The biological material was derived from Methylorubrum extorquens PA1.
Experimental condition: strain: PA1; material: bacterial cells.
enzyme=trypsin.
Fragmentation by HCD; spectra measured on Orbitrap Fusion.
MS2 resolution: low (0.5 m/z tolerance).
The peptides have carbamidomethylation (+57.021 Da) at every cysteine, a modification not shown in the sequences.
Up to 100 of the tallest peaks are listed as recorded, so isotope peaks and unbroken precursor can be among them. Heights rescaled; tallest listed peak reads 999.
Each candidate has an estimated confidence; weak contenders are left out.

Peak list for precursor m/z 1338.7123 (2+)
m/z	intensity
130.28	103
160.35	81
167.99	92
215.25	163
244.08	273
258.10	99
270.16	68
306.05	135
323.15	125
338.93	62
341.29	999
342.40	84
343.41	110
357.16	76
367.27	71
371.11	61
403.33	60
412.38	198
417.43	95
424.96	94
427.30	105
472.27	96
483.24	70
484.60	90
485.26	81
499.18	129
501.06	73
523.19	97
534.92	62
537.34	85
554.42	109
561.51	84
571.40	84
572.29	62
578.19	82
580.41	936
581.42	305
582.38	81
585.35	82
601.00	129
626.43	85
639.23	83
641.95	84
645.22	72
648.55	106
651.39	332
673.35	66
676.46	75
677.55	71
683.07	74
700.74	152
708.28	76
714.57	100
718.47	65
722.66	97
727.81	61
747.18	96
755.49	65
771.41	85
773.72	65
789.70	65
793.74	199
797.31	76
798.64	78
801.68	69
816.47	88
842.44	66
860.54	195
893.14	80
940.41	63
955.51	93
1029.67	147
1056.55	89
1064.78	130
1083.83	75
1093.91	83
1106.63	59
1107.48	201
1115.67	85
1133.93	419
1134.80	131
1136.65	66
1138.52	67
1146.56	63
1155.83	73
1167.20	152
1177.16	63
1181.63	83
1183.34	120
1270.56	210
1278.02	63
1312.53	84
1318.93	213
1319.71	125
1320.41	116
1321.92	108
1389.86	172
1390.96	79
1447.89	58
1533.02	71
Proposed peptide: AWLTGFLAGLDAAAGQPATAAAAPAAPPK (secure, 99%)
Error: +1.1 ppm
Bond coverage: 17 of 28
Measured neutral mass: 2675.410 Da
Peak identities: 244.08 y2; 341.29 y3; 412.38 y4; 483.24 y5; 580.41 y6; 651.39 y7; 722.66 y8; 793.74 y9; 1133.93 y13; 1318.93 y15; 1389.86 y16; 258.10 b2; 371.11 b3; 472.27 b4; 676.46 b6; 789.70 b7; 860.54 b8; 323.15 y3-H2O; 1115.67 y13-H2O; 771.41 b7-H2O; 842.44 b8-H2O; 343.41 a3; 648.55 a6; 581.42 y6 isotope; 1134.80 y13 isotope; 1390.96 y16 isotope